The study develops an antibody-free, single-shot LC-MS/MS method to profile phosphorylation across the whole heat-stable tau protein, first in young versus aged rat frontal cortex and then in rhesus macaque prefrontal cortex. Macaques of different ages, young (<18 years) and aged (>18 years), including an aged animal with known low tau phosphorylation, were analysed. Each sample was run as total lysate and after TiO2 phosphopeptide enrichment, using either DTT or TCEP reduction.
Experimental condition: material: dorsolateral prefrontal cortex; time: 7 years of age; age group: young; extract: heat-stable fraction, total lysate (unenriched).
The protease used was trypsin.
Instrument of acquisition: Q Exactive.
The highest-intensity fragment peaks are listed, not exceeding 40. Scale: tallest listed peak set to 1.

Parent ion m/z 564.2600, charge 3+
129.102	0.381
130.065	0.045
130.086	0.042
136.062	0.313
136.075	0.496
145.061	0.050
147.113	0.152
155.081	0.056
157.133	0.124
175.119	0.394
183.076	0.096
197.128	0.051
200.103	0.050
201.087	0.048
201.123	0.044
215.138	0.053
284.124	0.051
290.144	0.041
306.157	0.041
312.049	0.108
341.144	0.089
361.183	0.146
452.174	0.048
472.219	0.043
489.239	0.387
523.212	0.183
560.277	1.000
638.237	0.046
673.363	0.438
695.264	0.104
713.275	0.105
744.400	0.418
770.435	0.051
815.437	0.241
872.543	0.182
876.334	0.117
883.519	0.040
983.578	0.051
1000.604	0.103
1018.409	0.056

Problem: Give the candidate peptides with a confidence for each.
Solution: EAN(deam)GPADGYAAIAQADR
Confidence: high, 95%

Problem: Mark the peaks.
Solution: 175.119 is y1 | 290.144 is y2 | 361.183 is y3 | 489.239 is y4 | 560.277 is y5 | 673.363 is y6 | 744.400 is y7 | 815.437 is y8 | 201.087 is b2 | 713.275 is b8 | 876.334 is b9 | 1018.409 is b11 | 472.219 is y4-NH3 | 183.076 is b2-H2O | 452.174 is b5-H2O | 523.212 is b6-H2O | 638.237 is b7-H2O | 695.264 is b8-H2O | 155.081 is GP internal | 200.103 is AQ internal | 284.124 is PAD internal | 341.144 is AN(deam)GP internal | 136.075 is imm. Y